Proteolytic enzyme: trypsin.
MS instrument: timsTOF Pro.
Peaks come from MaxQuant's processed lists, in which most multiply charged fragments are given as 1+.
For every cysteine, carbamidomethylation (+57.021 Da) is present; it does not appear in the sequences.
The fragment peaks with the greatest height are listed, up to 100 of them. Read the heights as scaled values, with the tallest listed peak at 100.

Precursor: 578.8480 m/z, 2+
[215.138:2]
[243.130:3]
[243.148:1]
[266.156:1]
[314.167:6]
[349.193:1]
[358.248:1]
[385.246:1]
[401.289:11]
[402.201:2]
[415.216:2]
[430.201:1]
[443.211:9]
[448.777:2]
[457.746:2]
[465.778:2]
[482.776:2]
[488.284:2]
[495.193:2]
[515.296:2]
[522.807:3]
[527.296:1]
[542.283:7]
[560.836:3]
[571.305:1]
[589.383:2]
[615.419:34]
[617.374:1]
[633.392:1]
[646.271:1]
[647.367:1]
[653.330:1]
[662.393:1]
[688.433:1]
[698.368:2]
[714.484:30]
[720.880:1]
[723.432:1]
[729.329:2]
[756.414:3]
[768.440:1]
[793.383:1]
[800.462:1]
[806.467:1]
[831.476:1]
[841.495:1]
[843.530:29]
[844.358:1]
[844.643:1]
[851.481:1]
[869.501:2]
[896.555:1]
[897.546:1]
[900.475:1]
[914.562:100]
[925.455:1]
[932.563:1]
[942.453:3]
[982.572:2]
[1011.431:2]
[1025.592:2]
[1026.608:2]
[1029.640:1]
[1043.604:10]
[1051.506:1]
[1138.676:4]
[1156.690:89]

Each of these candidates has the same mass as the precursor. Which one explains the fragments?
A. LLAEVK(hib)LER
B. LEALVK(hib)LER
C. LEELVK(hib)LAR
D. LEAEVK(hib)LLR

D, that is, LEAEVK(hib)LLR.

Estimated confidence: 90%
What each peak is: 215.14 = a2, 243.13 = b2, 314.17 = b3, 401.29 = y3, 415.22 = a4, 443.21 = b4, 448.78 = y7-H2O^2, 542.28 = b5, 615.42 = y4, 714.48 = y5, 756.41 = b6, 841.50 = a7, 843.53 = y6, 851.48 = b7-H2O, 869.50 = b7, 896.56 = y7-H2O, 897.55 = y7-NH3, 914.56 = y7, 982.57 = b8, 1025.59 = y8-H2O, 1043.60 = y8, 1156.69 = prec